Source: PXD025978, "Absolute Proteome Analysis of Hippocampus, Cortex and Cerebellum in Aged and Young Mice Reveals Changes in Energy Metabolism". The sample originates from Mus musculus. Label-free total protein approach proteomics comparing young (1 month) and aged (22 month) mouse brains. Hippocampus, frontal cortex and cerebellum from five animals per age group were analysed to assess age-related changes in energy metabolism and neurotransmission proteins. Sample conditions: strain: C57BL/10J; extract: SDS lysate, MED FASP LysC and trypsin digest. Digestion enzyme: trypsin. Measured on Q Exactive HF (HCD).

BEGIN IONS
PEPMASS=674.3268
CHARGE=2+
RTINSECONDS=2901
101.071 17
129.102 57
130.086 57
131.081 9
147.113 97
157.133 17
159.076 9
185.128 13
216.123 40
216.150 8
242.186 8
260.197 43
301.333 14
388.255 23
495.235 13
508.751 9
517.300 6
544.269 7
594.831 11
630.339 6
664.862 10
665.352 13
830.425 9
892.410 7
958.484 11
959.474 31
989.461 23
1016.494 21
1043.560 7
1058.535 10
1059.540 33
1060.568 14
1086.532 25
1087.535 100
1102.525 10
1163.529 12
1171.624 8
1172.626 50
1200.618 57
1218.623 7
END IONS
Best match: ALSSPSSPCEEIK
Confidence: 90%
Runners-up: none in contention
Theoretical neutral mass: 1346.6388 Da; Matched intensity: 38%; Bonds covered: 5 of 12; Organism: Mus musculus; Precursor neutral mass: 1346.639 Da
Peak labels: y1-H2O at 129.102 | y1-NH3 at 130.086 | y1 at 147.113 | a2 at 157.133 | b2 at 185.128 | y2-H2O at 242.186 | y2 at 260.197 | y9 2+ at 495.235 | y8 at 892.410 | y9 at 989.461 | y11 at 1163.529